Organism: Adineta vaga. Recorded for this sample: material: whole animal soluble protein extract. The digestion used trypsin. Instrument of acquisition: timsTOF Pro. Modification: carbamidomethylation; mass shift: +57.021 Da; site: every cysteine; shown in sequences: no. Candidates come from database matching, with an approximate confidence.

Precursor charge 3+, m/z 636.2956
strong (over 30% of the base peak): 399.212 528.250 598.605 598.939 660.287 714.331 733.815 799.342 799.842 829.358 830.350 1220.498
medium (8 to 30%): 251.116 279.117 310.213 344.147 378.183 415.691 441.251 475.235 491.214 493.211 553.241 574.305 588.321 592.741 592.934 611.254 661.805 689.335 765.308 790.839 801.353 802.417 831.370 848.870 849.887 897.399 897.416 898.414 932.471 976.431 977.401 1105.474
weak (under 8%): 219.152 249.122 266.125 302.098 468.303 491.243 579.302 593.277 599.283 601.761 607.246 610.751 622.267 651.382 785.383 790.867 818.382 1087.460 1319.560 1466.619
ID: LPVMFVDEFDWEHSR (prob. 0.99)
PTMs: none; Cleavages seen: 12 of 14; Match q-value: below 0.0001; Measured neutral mass: 1905.865 Da
Fragment assignments:
| m/z | ion |
|---|---|
| 279.117 | int. MF |
| 310.213 | b3 |
| 344.147 | int. VDE |
| 378.183 | int. VMF |
| 399.212 | y3 |
| 441.251 | b4 |
| 475.235 | int. PVMF |
| 491.214 | int. FVDE |
| 493.211 | int. MFVD |
| 528.250 | y4 |
| 553.241 | y8^2+ |
| 574.305 | int. PVMFV |
| 588.321 | b5 |
| 598.605 | y14^3+ |
| 598.939 | y14^3+ isotope |
| 610.751 | y9^2+ |
| 660.287 | y10^2+ |
| 689.335 | int. PVMFVD |
| 714.331 | y5 |
| 733.815 | y11^2+ |
| 790.839 | y12-NH3^2+ |
| 799.342 | y12^2+ |
| 802.417 | b7 |
| 829.358 | y6 |
| 848.870 | y13^2+ |
| 897.399 | y14^2+ |
| 976.431 | y7 |
| 1087.460 | y8-H2O |
| 1105.474 | y8 |
| 1220.498 | y9 |
| 1319.560 | y10 |
| 1466.619 | y11 |